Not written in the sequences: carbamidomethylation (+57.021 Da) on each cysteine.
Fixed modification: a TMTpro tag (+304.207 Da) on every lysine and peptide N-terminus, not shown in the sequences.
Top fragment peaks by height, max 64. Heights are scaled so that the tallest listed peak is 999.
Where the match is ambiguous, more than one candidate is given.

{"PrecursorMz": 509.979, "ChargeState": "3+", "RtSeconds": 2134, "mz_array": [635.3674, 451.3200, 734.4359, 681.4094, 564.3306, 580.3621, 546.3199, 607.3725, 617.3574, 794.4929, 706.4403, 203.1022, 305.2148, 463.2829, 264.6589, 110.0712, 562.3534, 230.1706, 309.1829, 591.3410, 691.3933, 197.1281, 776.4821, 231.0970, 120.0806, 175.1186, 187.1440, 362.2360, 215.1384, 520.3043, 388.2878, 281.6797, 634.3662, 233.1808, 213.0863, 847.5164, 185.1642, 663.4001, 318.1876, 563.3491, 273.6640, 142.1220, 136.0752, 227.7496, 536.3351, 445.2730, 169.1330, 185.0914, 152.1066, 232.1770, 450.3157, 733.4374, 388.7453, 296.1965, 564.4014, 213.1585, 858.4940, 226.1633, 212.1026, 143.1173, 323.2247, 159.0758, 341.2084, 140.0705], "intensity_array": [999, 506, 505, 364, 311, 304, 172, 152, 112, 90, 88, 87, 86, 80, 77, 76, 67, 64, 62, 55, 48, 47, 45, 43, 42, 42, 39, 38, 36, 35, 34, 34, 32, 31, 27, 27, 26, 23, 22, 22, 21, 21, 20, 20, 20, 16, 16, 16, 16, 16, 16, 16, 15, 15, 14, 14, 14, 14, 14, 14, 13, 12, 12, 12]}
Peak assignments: {"y1": 451.3200, "y1(2+)": 226.1633, "y2": 580.3621, "y3": 681.4094, "y3(2+)": 341.2084, "y4": 794.4929, "b1": 362.2360, "b2": 463.2829, "b3": 564.3306, "b4": 635.3674, "b5": 734.4359, "b6": 847.5164, "y2-H2O": 562.3534, "y2-H2O(2+)": 281.6797, "y3-H2O": 663.4001, "y4-H2O": 776.4821, "y4-H2O(2+)": 388.7453, "b2-H2O": 445.2730, "b3-H2O": 546.3199, "b4-H2O": 617.3574, "a3": 536.3351, "a4": 607.3725, "a5": 706.4403, "internal-TT-H2O": 185.0914, "internal-VL-CO": 185.1642, "internal-LT-CO": 187.1440, "internal-LT-H2O": 197.1281, "internal-TT": 203.1022, "internal-TE-H2O": 213.0863, "internal-VL": 213.1585, "internal-LT": 215.1384, "internal-TE": 231.0970, "cleaved tag": 305.2148}
Best hit: GTTAVLTEK (prob. 99%)
Modifications: only the fixed ones
Intensity explained: 83%
Cleavages seen: 8 of 8
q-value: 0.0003
From protein: Proteasome subunit beta type-7 (PSMB7, Q99436)
Location: 250-258
Protein's organism: Homo sapiens
Neutral mass: 1526.915 Da

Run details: The sample comes from Homo sapiens. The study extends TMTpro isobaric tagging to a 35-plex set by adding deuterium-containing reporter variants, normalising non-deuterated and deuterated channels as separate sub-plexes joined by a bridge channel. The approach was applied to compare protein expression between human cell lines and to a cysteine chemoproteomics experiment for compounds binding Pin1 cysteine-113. Experimental condition: material: cells. Digestion protease: trypsin. Fragmentation = HCD.